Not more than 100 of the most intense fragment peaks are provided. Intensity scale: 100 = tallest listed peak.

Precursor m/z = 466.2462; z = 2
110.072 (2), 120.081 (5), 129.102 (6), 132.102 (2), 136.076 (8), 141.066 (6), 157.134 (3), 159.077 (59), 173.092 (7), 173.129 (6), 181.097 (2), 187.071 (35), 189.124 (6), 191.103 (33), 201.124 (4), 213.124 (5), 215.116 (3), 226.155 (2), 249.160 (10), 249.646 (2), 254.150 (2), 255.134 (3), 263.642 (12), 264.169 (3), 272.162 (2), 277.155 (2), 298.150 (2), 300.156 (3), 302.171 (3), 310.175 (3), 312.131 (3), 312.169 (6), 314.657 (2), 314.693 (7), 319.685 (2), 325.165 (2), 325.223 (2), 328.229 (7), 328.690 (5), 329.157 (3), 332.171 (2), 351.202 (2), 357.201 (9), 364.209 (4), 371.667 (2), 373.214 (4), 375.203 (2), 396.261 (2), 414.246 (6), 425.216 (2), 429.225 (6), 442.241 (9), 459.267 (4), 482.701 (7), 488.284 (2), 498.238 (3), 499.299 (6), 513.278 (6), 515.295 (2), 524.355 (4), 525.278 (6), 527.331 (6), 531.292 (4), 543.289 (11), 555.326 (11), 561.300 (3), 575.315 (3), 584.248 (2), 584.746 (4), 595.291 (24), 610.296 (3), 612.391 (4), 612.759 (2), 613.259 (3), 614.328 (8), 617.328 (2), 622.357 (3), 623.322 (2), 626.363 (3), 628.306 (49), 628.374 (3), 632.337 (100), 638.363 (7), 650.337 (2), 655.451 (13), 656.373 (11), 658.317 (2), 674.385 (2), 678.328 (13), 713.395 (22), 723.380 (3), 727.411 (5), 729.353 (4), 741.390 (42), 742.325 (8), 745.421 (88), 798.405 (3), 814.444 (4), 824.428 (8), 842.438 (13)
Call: DALGRDITA, 99%
Chemical formula: C38H66N12O15 | Calculated monoisotopic mass: 930.4771 Da | Error: +0.8 ppm | Explained intensity: 59% | Organism: Homo sapiens | Observed mass: 930.478 Da
What each peak is: 159.08 = a2; 173.09 = y2-H2O; 187.07 = b2; 191.10 = y2; 272.16 = a3; 300.16 = b3; 314.66 = b6 2+; 329.16 = int GRD; 364.21 = y7-H2O 2+; 373.21 = y7 2+; 442.24 = int LGRD; 513.28 = b5; 575.32 = y5; 610.30 = b6-H2O; 614.33 = y6-H2O; 628.31 = b6; 632.34 = y6; 713.40 = a7; 723.38 = b7-H2O; 727.41 = y7-H2O; 741.39 = b7; 745.42 = y7; 814.44 = a8; 824.43 = b8-H2O; 842.44 = b8

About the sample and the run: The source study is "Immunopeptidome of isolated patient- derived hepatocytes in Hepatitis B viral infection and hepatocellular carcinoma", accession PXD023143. The origin of the sample is Homo sapiens. The sample: extract: HLA-I bound peptides (immunoprecipitation). Was there a digestion step? No, the peptides were measured without protease treatment. Mass spectrometer: Orbitrap Fusion Lumos. Fragmentation method: HCD.